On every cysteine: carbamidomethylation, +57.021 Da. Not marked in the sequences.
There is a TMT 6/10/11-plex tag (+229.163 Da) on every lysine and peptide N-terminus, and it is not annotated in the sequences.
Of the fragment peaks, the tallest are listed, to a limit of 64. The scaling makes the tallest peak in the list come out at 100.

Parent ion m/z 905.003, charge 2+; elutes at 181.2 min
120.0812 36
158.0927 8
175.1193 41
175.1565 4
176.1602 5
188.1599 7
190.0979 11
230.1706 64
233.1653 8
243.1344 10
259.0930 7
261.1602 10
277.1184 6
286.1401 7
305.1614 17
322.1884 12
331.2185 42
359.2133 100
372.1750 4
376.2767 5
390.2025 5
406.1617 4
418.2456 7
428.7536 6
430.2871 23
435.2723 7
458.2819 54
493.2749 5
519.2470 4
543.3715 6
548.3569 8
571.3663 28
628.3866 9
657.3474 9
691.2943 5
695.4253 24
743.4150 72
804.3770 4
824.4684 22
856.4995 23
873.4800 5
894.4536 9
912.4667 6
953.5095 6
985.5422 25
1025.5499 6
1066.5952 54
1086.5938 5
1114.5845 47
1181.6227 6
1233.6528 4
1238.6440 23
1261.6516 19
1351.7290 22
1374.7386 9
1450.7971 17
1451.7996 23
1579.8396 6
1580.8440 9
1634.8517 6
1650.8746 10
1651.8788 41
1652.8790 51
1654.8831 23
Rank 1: EVLGDLEEFLIFR
Match confidence: very high
PTMs: only the fixed ones; Elemental formula: C82[13C]4H134N17[15N]O24; Calculated mass: 1807.9923 Da; Explained intensity: 80%; Backbone bonds with an ion: 12 of 12; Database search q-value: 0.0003; Protein: Phospholipid-transporting ATPase ABCA3 (ABCA3, Q99758); Residues: 999-1011; Taxon: Homo sapiens; Neutral mass: 1807.991 Da; Order taken from the database: none
Ion assignments: 175.1193 is y_1+ | 322.1884 is y_2+ | 435.2723 is y_3+ | 548.3569 is y_4+ | 695.4253 is y_5+ | 824.4684 is y_6+ | 953.5095 is y_7+ | 1066.5952 is y_8+ | 1181.6227 is y_9+ | 1238.6440 is y_10+ | 1351.7290 is y_11+ | 1450.7971 is y_12+ | 359.2133 is b_1+ | 458.2819 is b_2+ | 571.3663 is b_3+ | 628.3866 is b_4+ | 743.4150 is b_5+ | 856.4995 is b_6+ | 985.5422 is b_7+ | 1114.5845 is b_8+ | 1261.6516 is b_9+ | 1374.7386 is b_10+ | 158.0927 is y_1-NH3+ | 305.1614 is y_2-NH3+ | 418.2456 is y_3-NH3+ | 331.2185 is a_1+ | 430.2871 is a_2+ | 543.3715 is a_3+ | 1086.5938 is a_8+ | 1233.6528 is a_9+ | 233.1653 is int. FL-CO | 243.1344 is int. LE | 259.0930 is int. EE | 261.1602 is int. FL | 277.1184 is int. EF | 286.1401 is int. LGD | 372.1750 is int. LEE | 390.2025 is int. EFL | 406.1617 is int. EEF | 519.2470 is int. LEEF | 120.0812 is imm(F) | 230.1706 is cleaved tag | 1451.7996 is y_12+ 13C

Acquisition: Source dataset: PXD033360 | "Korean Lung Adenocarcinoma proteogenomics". Sampled organism(s): Homo sapiens. Recorded for this sample: material: lung tissue; clinical group: never-smoker lung adenocarcinoma without EGFR or ALK alteration; extract: tryptic peptides, high-pH reversed-phase fraction, global proteome; fraction: 22. Proteolysis was carried out with trypsin. Spectra were recorded on Q Exactive using HCD fragmentation.